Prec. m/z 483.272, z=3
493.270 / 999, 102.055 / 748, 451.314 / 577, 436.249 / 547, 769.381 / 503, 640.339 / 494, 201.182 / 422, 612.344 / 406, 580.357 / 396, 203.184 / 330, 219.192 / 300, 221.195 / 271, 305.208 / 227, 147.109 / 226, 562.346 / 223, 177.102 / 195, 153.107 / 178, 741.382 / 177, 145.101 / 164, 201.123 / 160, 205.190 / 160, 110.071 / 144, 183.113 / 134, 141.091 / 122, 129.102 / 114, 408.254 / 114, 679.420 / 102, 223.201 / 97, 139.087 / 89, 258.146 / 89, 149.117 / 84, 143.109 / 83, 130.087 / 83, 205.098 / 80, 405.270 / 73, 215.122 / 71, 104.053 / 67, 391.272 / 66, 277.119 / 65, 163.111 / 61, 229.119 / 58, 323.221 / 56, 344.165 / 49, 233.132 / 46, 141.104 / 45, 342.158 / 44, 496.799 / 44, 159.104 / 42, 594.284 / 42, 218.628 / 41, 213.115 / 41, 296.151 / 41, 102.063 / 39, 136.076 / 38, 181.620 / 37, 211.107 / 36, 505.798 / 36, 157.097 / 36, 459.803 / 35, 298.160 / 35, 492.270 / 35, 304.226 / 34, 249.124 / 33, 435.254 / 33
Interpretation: [iTRAQ8plex]-MGFEVEK[iTRAQ8plex]
Reliability: secure
Other contenders: none
Monoisotopic mass: 1446.8002 Da | Residues the ladder does not order: none
Matched peaks: [(102.055, "imm. E"), (104.053, "imm. M"), (305.208, "cleaved tag"), (408.254, "a1"), (436.249, "b1"), (451.314, "y1"), (493.270, "b2"), (562.346, "y2-H2O"), (580.357, "y2"), (612.344, "a3"), (640.339, "b3"), (679.420, "y3"), (741.382, "a4"), (769.381, "b4")]

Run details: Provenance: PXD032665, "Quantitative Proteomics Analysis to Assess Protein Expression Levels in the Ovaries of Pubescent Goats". The biological source of the sample is Capra hircus. Experimental condition: strain: Anhui white goat; material: ovary; itraq mix: prepubertal and pubertal ovaries. The sample was digested using trypsin. Instrument for these spectra: Q Exactive HF.